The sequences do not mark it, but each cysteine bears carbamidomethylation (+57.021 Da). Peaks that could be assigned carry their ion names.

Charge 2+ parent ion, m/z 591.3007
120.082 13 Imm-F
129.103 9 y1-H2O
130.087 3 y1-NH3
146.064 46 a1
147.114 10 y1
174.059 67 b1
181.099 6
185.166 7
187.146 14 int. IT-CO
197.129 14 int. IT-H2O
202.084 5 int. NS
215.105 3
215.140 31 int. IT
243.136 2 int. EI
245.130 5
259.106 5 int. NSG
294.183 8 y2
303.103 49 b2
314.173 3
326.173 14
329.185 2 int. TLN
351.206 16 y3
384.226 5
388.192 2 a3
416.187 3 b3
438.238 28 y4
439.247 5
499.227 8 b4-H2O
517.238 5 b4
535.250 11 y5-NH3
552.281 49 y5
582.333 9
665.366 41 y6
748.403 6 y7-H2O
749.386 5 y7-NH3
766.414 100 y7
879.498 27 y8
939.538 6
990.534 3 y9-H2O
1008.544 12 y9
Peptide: (+42.01)-MEITLNSGFK, probability 0.99
PTMs: acetylation on the N-terminus
Chemical formula: C52H84N12O17S
Theoretical neutral mass: 1180.5798 Da
Bonds covered: 9 of 9
Precursor neutral mass: 1180.587 Da
Order not shown by the fragments: none

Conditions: Sample organism: Arabidopsis thaliana. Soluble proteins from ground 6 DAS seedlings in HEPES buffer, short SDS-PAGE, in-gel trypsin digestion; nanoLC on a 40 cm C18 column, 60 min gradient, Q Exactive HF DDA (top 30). Recorded for this sample: strain: Col-0; genotype: wild type; material: seedlings (cotyledons); treatment: lincomycin; time: 6 days after sowing; extract: soluble protein fraction. The proteins underwent trypsin digestion.